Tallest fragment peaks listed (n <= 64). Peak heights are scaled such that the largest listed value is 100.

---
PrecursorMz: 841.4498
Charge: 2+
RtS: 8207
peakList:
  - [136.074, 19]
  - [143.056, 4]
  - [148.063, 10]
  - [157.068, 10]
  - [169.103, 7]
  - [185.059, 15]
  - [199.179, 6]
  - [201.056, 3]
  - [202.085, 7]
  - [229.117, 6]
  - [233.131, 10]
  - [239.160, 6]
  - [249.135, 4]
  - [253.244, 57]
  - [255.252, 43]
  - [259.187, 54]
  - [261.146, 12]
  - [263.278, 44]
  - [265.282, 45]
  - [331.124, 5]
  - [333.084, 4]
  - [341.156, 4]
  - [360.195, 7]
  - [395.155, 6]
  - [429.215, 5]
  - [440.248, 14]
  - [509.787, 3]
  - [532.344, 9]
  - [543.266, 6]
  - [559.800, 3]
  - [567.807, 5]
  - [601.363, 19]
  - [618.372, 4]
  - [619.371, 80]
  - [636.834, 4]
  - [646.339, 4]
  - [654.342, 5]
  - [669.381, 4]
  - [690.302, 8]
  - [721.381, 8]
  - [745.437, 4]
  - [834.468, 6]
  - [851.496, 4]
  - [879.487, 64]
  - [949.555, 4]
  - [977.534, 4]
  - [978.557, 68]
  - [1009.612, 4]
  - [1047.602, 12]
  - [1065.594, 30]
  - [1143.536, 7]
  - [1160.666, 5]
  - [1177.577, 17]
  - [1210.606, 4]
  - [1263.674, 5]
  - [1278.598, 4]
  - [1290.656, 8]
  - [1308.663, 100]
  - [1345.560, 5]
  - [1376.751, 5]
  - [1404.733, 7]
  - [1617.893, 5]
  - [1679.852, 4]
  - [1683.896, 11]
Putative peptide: (tmtpro)-NLSPYVSNELLE
Match probability: 99%
Mods: a TMTpro tag on the N-terminus
Chemical formula: C69[13C]7H121N15[15N]2O25
Mass error: -2.7 ppm
Intensity explained: 46%
Cleavages seen: 8 of 11
Measured neutral mass: 1680.885 Da
Cleavage: one end was not made by the enzyme
Order not fixed by the main ion series: N1-L2, P4-Y5, N8-E9
Annotated peaks:
  1308.663 b9
  619.371 b3
  978.557 b6
  879.487 b5
  1065.594 b7
  601.363 b3-H2O
  136.074 imm Y
  261.146 y2
  148.063 y1
  532.344 b2
  1290.656 b9-H2O
  1404.733 b10-NH3
  360.195 PYV internal
  331.124 SNE internal
  851.496 a5

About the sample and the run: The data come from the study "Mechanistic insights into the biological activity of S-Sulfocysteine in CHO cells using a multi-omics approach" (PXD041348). Sample from Cricetulus griseus. Sample conditions: run type: fraction series; strain: CHO-K1 GS; material: cells; extract: tryptic peptides, high pH reversed-phase fraction; fraction: fraction 2. The proteins underwent trypsin digestion. The mass spectrometer used for acquisition was timsTOF Pro.